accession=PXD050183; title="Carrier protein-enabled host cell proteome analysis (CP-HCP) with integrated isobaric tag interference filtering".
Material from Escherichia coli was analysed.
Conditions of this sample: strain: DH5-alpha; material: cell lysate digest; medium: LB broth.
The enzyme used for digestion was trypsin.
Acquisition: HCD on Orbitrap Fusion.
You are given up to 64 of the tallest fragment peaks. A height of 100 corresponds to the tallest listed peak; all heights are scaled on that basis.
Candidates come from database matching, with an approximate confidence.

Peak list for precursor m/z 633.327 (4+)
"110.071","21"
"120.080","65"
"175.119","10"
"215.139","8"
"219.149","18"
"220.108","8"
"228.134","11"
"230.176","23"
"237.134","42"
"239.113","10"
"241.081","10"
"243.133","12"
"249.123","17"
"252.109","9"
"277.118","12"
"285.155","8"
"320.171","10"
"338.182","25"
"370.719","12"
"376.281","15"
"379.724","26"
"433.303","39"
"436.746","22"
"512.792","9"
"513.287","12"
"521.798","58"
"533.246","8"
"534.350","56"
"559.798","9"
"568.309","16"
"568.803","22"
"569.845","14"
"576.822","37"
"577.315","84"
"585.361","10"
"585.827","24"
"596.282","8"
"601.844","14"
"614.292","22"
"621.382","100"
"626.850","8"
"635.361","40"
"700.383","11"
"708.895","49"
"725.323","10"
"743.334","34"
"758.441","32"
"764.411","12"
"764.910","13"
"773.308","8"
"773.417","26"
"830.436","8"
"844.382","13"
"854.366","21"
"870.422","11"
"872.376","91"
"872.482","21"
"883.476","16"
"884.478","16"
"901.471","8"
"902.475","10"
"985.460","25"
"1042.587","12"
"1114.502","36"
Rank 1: VHTFEEEIEFVQGLNHSTGK(+229.16), high
Calculated monoisotopic mass: 2529.2703 Da
Bond coverage: 17 of 19
Source protein: Glycerophosphodiester phosphodiesterase, periplasmic (glpQ, P09394)
Neutral mass: 2529.279 Da
Peak identities:
immonium H: 110.071
immonium F: 120.080
int. VQ: 228.134
b2: 237.134
int. HT: 239.113
b4²⁺: 243.133
int. TF: 249.123
int. NH: 252.109
int. FE: 277.118
int. VQG: 285.155
b3-H2O: 320.171
b3: 338.182
y5-H2O²⁺: 370.719
y1: 376.281
y5²⁺: 379.724
y2: 433.303
y6²⁺: 436.746
y8-H2O²⁺: 512.792
y8-NH3²⁺: 513.287
y8²⁺: 521.798
y3: 534.350
y9-H2O²⁺: 576.822
y9-NH3²⁺: 577.315
y9²⁺: 585.827
b5-H2O: 596.282
b5: 614.292
y4: 621.382
y10-NH3²⁺: 626.850
y10²⁺: 635.361
y11-NH3²⁺: 700.383
y11²⁺: 708.895
b6-H2O: 725.323
b6: 743.334
y5: 758.441
y12-H2O²⁺: 764.411
y12-NH3²⁺: 764.910
y12²⁺: 773.417
a7: 844.382
b7-H2O: 854.366
b7: 872.376
y6: 872.482
b8: 985.460
y8: 1042.587
b9: 1114.502